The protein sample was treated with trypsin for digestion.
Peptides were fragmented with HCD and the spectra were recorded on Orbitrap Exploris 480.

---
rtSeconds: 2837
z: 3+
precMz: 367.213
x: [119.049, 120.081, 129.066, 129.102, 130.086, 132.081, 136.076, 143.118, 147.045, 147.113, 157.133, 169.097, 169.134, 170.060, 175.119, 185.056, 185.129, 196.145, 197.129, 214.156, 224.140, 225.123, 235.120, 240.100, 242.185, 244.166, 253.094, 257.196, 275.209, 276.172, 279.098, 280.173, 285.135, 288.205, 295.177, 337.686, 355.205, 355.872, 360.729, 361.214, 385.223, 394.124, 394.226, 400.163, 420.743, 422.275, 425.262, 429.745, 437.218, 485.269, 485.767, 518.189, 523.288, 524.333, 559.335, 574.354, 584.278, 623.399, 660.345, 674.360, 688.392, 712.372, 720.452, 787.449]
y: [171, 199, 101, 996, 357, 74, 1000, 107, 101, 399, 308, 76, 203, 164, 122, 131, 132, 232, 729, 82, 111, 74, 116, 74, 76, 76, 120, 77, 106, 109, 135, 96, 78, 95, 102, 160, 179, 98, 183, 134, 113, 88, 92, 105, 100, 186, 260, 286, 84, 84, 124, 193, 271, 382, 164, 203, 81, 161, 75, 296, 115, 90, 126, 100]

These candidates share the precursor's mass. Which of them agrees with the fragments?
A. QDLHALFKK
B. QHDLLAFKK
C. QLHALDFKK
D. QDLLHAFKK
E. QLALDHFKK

The answer is E, QLALDHFKK.

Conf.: high
Peaks accounted for: 120.08 (imm. F) | 129.10 (y1-H2O) | 130.09 (y1-NH3) | 147.11 (y1) | 214.16 (a2) | 224.14 (b2-H2O) | 225.12 (b2-NH3) | 257.20 (y2-H2O) | 275.21 (y2) | 280.17 (y4++) | 295.18 (b3-H2O) | 337.69 (y5++) | 361.21 (p-H2O+++) | 385.22 (y6-H2O++) | 394.23 (y6++) | 400.16 (int DHF) | 420.74 (y7-H2O++) | 422.28 (y3) | 429.75 (y7++) | 523.29 (b5-H2O) | 559.34 (y4) | 660.35 (b6-H2O) | 674.36 (y5) | 787.45 (y6)